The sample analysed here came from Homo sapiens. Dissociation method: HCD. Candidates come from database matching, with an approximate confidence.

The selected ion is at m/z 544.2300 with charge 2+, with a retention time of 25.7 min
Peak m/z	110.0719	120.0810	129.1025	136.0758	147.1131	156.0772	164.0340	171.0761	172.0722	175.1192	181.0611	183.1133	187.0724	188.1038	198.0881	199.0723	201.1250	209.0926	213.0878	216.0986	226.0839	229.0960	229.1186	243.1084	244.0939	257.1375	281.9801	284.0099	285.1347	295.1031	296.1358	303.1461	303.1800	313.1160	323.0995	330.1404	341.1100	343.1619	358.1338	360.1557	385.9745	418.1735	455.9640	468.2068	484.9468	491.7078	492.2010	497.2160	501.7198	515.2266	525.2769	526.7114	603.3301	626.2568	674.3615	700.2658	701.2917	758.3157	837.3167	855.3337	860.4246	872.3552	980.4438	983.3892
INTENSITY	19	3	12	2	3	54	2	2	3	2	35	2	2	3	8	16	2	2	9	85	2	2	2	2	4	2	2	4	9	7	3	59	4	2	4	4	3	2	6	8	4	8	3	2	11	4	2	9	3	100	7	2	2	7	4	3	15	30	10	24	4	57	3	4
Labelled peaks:
| m/z | ion |
|---|---|
| 156.08 | y1 +H |
| 303.15 | y2 +F |
| 418.17 | y3 +D |
| 515.23 | y4 +P |
| 701.29 | y6 +GE |
| 758.32 | y7 +G |
| 872.36 | y8 +N |
| 216.10 | b2 +SQ |
| 330.14 | b3 +N |
| 285.13 | y2-18 |
| 497.22 | y4-18 |
| 626.26 | y5-18 |
| 855.33 | y8-17 |
| 983.39 | y9-17 |
| 491.71 | y9-18^2+ |
| 492.20 | y9-17^2+ |
| 198.09 | b2-18 |
| 199.07 | b2-17 |
| 313.12 | b3-17 |
| 188.10 | a2 |
| 172.07 | internal NG |
| 187.07 | internal GE |
| 213.09 | internal PD |
| 226.08 | internal GGE-18 |
| 229.10 | internal NGG |
| 243.11 | internal QN |
| 244.09 | internal GGE |
| 358.13 | internal NGGE |
| 360.16 | internal PDF |
| 110.07 | Imm-H |
| 120.08 | Imm-F |
Possible identities:
- SQNGGEPDFH, 99%
PTMs: none; Chemical formula: C45H62N14O18; Monoisotopic mass: 1086.4367 Da; Intensity explained: 78%; Cleavages seen: 7 of 9